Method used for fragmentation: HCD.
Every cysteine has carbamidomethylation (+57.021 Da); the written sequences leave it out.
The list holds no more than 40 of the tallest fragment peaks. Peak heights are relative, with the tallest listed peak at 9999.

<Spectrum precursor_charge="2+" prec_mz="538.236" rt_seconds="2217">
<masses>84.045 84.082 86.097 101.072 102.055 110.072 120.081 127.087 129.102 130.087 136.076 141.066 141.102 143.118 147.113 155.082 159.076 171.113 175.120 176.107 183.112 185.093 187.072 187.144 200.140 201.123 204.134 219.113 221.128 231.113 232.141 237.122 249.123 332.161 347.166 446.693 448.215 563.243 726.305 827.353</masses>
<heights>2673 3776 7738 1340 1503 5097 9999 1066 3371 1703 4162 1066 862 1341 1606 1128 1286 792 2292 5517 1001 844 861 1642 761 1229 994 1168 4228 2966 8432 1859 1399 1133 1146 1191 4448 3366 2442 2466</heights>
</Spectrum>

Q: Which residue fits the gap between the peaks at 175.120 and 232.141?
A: Peak-to-peak difference 57.021; matches glycine (G), residue mass 57.021.

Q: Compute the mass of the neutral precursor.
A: 1074.457 Da. Working: subtract the proton mass 1.00728 from the m/z, then multiply by 2.

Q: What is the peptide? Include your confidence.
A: {"FTTYDTN(deam)GR": 0.99}

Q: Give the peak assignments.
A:
120.081: imm. F
136.076: imm. Y
175.120: y1
221.128: a2
231.113: b2-18
232.141: y2
249.123: b2
332.161: b3-18
347.166: y3
448.215: y4
563.243: y5
726.305: y6
827.353: y7

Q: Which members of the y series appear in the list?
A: y1, y2, y3, y4, y5, y6 and y7.

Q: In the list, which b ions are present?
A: b2.

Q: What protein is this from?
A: Calcium-activated chloride channel regulator 1 (CLCA1, A8K7I4), residues 662 to 670.